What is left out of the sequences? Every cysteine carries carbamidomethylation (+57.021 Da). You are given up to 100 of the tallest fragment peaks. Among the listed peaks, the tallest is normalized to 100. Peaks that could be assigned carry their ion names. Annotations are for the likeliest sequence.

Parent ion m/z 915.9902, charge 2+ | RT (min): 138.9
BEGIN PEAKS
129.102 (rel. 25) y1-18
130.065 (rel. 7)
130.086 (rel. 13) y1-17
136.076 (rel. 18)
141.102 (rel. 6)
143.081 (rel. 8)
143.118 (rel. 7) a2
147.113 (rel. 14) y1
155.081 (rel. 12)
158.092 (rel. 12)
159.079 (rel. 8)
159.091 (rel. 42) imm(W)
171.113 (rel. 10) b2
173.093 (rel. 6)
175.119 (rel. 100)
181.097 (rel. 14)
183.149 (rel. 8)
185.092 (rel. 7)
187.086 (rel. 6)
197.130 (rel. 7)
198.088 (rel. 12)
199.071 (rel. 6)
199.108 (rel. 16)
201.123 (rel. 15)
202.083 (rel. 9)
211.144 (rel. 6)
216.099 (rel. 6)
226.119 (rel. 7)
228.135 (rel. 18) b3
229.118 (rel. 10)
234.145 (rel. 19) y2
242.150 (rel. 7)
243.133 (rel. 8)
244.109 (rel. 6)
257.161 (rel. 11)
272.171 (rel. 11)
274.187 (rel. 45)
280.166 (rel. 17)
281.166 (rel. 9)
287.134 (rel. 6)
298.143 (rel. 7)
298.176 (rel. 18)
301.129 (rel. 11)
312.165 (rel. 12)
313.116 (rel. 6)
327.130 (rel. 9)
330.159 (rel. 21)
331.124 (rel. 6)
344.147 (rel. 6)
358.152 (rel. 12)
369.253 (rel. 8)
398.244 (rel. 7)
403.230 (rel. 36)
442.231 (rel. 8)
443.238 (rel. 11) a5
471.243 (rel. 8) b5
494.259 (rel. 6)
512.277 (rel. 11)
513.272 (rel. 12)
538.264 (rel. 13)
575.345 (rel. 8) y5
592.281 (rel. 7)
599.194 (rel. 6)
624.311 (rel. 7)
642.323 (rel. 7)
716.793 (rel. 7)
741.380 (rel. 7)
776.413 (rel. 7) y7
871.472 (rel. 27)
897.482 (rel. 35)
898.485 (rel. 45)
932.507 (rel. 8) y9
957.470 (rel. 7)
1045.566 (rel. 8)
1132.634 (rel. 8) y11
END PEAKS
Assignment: LGGGWVESLGVNSELVSK (confidence 90%)
Modified residues: none; Monoisotopic mass: 1829.9523 Da; Share of listed intensity explained: 20%; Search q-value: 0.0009; Protein: Uncharacterized protein (CHLRE_03g212305v5, A0A2K3DZW8); Protein positions: 639-656; Order taken from the database: L1-G2, G4-W5, V6-E7, S8-L9, G10-V11, N12-S13, E14-V16

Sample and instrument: The sample analysed here came from Chlamydomonas reinhardtii. Recorded for this sample: strain: M32; genotype: wild type; material: isolated cilia. The proteins had been digested by trypsin. Note that the data were acquired on Q Exactive HF with HCD fragmentation.